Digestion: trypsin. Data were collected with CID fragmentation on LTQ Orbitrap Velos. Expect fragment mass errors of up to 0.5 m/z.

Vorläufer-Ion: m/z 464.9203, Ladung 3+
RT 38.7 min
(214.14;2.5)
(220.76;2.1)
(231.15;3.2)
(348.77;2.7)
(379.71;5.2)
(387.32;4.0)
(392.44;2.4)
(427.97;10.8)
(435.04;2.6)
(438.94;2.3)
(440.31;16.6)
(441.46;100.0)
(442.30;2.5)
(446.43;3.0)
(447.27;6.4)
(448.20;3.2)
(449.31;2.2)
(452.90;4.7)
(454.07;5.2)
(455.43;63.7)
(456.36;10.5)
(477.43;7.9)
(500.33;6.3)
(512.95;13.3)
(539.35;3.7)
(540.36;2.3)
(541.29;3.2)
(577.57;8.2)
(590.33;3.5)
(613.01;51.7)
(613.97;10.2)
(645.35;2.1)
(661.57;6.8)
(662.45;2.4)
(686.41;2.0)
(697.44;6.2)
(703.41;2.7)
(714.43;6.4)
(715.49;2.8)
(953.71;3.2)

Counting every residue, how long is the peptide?
It has 13 residues.

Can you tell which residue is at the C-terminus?
Arginine, i.e. R.

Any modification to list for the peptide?
Modifications to report: none.

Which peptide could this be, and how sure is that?
APAETRLDVPAPR (near certain, 99%)

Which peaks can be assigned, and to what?
440.31 y(4) | 220.76 y(4)++ | 539.35 y(5) +V | 512.95 y(9)++ | 577.57 y(10)++ +E | 613.01 y(11)++ +A | 661.57 y(12)++ +P | 441.46 y(12)+++ | 427.97 b(8)++ | 953.71 b(9) +V | 477.43 b(9)++

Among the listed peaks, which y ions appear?
y4, y5, y9, y10, y11 and y12.

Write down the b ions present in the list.
b8 and b9.

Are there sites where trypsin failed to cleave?
Yes: after R6 (1 in all).